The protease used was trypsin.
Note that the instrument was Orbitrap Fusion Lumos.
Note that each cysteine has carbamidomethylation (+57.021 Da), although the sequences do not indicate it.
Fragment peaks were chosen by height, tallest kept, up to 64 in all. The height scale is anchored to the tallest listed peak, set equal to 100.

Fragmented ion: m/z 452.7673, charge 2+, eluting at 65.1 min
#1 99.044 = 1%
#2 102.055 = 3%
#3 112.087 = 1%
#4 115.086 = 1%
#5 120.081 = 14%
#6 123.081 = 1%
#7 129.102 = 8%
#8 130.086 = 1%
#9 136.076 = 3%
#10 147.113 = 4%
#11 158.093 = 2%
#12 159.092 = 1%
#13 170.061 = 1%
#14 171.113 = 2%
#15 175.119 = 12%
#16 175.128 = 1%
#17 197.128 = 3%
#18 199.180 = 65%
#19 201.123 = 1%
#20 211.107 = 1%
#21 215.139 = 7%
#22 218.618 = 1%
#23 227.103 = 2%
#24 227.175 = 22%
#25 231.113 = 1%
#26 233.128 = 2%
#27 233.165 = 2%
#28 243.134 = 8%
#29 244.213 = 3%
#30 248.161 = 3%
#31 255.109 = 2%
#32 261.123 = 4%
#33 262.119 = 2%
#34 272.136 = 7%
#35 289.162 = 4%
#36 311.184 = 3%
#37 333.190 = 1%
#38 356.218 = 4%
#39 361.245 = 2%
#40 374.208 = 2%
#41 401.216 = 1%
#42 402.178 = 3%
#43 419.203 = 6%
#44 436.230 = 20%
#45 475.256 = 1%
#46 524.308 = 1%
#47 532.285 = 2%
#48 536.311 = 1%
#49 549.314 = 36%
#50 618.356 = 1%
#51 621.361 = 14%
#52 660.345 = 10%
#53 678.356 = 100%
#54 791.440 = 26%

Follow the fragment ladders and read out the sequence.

The precursor at m/z 452.7673 with charge 2+ has a neutral mass of 903.520 Da.

In the y series, reading runs from the C-terminus and begins at water plus a proton (19.018):
y1 175.119: +156.101 = R
y2 289.162: +114.043 = N
y3 436.230: +147.068 = F
y4 549.314: +113.084 = L/I
y5 678.356: +129.042 = E
y6 791.440: +113.084 = L/I
From the final y ion to the whole peptide (MH+): 113.09 = L/I

b series, N-terminal residue first, counted from a proton (1.007):
b2 227.175: +226.168 = possibly L/I + L/I
b3 356.218: +129.043 = E

The matching sequence is LLEIFNR, which has a calculated mass of 903.518 Da. The steps do not tell L from I, so the letters chosen there are not shown by the ladders.

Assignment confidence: 99%
Marked peaks:
* 102.055 = imm(E)
* 112.087 = imm(R-NH3)
* 120.081 = imm(F)
* 158.093 = y1-NH3
* 175.119 = y1
* 199.180 = a2
* 215.139 = internal-LE-CO
* 227.175 = b2
* 243.134 = internal-LE
* 262.119 = internal-FN
* 272.136 = y2-NH3
* 289.162 = y2
* 356.218 = b3
* 419.203 = y3-NH3
* 436.230 = y3
* 532.285 = y4-NH3
* 549.314 = y4
* 660.345 = y5-H2O
* 678.356 = y5
* 791.440 = y6